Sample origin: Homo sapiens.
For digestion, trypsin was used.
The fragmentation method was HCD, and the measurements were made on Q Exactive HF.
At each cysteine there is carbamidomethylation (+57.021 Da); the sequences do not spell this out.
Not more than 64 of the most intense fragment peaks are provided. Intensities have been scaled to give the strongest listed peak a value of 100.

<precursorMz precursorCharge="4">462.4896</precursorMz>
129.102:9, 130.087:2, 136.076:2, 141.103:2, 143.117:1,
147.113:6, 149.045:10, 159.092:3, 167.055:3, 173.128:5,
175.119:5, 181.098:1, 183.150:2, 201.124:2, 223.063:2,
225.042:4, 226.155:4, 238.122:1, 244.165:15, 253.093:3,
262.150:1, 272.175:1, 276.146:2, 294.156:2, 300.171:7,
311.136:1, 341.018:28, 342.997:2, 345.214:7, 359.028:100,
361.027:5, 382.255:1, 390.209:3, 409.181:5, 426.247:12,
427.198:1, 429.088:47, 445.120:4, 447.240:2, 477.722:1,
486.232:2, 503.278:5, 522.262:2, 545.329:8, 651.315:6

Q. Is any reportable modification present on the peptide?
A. No reportable modification.

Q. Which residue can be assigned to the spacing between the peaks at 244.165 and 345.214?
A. The spacing of 101.049 matches threonine (T), whose residue mass is 101.048.

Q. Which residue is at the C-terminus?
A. K = lysine.

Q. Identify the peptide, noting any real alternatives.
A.
- GVHDLEKDNFFSLTPK, 99%

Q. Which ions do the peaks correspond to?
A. {"a2": 129.102, "y1-NH3": 130.087, "y1": 147.113, "y2-H2O": 226.155, "y2": 244.165, "b3-H2O": 276.146, "b3": 294.156, "y3": 345.214, "b7 2+": 390.209, "b4": 409.181, "b5": 522.262, "y5": 545.329, "b6": 651.315}

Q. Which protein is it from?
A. Shugoshin 2 (SGO2, Q562F6), residues 832 to 847.

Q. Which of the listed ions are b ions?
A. b3, b4, b5, b6 and b7.

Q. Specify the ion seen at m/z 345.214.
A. Assignment for m/z 345.214: y3, i.e. the last 3 residues (TPK), charge 1+.

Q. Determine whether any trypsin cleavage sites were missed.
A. 1, C-terminal to K7.